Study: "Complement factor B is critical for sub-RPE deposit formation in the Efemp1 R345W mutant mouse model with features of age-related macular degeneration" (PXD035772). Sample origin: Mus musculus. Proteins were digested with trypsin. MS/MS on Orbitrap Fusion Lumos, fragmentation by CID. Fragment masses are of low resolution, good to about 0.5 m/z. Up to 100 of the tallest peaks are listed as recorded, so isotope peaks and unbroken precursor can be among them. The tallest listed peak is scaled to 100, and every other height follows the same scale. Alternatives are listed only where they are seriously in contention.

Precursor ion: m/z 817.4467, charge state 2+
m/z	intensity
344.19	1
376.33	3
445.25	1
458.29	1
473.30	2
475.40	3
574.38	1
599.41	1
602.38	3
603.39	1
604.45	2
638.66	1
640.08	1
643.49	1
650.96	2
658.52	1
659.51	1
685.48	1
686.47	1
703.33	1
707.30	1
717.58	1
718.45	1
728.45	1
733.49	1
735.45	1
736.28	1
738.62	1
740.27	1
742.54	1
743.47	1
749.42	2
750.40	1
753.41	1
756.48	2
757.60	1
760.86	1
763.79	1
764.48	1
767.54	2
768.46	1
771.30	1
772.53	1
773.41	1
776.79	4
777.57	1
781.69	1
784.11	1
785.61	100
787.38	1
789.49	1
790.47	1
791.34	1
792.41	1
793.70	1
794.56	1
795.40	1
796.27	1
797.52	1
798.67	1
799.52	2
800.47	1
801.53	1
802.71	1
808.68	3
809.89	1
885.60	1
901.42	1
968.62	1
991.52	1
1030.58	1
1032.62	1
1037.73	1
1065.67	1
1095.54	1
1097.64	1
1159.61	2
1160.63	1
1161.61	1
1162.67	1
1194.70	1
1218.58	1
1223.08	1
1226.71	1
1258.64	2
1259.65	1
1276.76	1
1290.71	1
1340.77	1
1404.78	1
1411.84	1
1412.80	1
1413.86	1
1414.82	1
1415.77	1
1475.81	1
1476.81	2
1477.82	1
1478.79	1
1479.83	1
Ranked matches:
1) [TMT6plex]-NEEM[Oxidation]APIEVK[TMT6plex] 0.90
Modified residues: a TMT 6/10/11-plex tag on the N-terminus, oxidation on M4 and a TMT 6/10/11-plex tag on K10
Chemical formula: C65[13C]8H122N14[15N]2O23S
Calculated mass: 1632.8799 Da
Matched intensity: 9%
Bonds covered: 3 of 9
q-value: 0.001
Termini: one end was not made by the enzyme
Fragment assignments:
- y1, 376.33
- y2, 475.40
- b3, 602.38
- b8, 1159.61
- b9, 1258.64
- p-H2O^2, 808.68
- b3 13C, 603.39
- b8 13C, 1160.63
- b9 13C, 1259.65